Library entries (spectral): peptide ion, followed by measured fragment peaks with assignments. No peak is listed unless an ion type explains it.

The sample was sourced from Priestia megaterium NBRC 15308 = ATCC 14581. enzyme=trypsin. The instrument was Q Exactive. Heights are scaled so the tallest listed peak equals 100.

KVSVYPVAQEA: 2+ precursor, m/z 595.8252
84.045 [37] [immonium E-18]; 84.081 [46] [immonium K-17]; 90.055 [29] [y(1)]; 101.071 [15] [immonium Q]; 102.055 [20] [immonium E];
136.076 [16] [immonium Y]; 200.175 [5] [a(2)]; 201.087 [100] [y(2)-18]; 219.097 [6] [y(2)]; 228.170 [3] [b(2)];
268.165 [14] [internal PVA]; 329.145 [22] [y(3)-18]; 330.130 [5] [y(3)-17]; 386.276 [4] [a(4)]; 396.221 [6] [internal PVAQ];
414.273 [4] [b(4)]; 525.267 [4] [internal PVAQE]; 549.339 [7] [a(5)]; 577.334 [27] [b(5)]; 674.387 [8] [b(6)]
Confidence in the match: firm

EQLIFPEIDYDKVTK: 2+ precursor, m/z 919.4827
129.102 [12] [y(1)-18]; 199.107 [7] [internal PE-28]; 199.180 [13] [internal LI-28]; 227.102 [22] [internal PE]; 227.175 [7] [internal LI];
230.150 [4] [y(2)-18]; 240.097 [87] [b(2)-18]; 241.081 [9] [b(2)-17]; 242.150 [4] [internal QL]; 244.129 [5] [internal DK];
248.160 [8] [y(2)]; 258.108 [68] [b(2)]; 329.220 [4] [y(3)-18]; 340.186 [11] [internal PEI]; 347.228 [6] [y(3)];
353.182 [100] [b(3)-18]; 355.231 [4] [internal QLI]; 371.192 [48] [b(3)]; 374.171 [6] [internal FPE]; 455.213 [21] [internal PEID];
457.316 [4] [y(4)-18]; 466.265 [8] [b(4)-18]; 475.324 [23] [y(4)]; 484.276 [4] [b(4)]; 506.261 [7] [internal YDKV];
618.277 [7] [internal PEIDY]; 733.305 [18] [internal PEIDYD]; 753.413 [18] [y(6)]; 868.440 [10] [y(7)]; 981.524 [12] [y(8)];
1110.564 [4] [y(9)]; 1189.608 [4] [y(10)-18]; 1207.619 [49] [y(10)]; 1336.684 [4] [y(11)-18]; 1354.688 [23] [y(11)]
Confidence in the match: firm

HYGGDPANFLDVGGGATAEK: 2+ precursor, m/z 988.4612
136.075 [15] [immonium Y]; 147.112 [10] [y(1)]; 173.092 [5] [internal AT]; 258.144 [18] [y(2)-18]; 273.134 [75] [a(2)];
276.155 [7] [y(2)]; 278.114 [5] [internal YGG]; 283.140 [16] [internal PAN]; 301.129 [100] [b(2)]; 340.139 [26] [b(3)-18];
347.192 [16] [y(3)]; 393.139 [11] [internal YGGD]; 430.210 [8] [internal PANF]; 448.238 [14] [y(4)]; 512.188 [13] [b(5)-18];
519.278 [5] [y(5)]; 530.199 [74] [b(5)]; 576.298 [6] [y(6)]; 594.254 [4] [b(11)^2]; 633.325 [7] [y(7)];
690.339 [50] [y(8)]; 789.410 [42] [y(9)]; 904.437 [21] [y(10)]; 959.403 [7] [b(9)]; 1017.517 [9] [y(11)];
1164.586 [4] [y(12)]; 1187.509 [19] [b(11)]; 1286.593 [4] [b(12)]; 1446.716 [23] [y(15)]
Confidence in the match: firm

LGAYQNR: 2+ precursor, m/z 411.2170
86.097 [100] [immonium L/I]; 101.071 [2] [immonium Q]; 136.076 [11] [immonium Y]; 143.118 [8] [a(2)]; 171.113 [23] [b(2)];
175.119 [3] [y(1)]; 242.149 [2] [b(3)]; 272.136 [1] [y(2)-17]; 289.161 [3] [y(2)]; 400.192 [2] [y(3)-17];
417.220 [4] [y(3)]; 580.283 [1] [y(4)]; 708.341 [1] [y(6)]
Confidence in the match: firm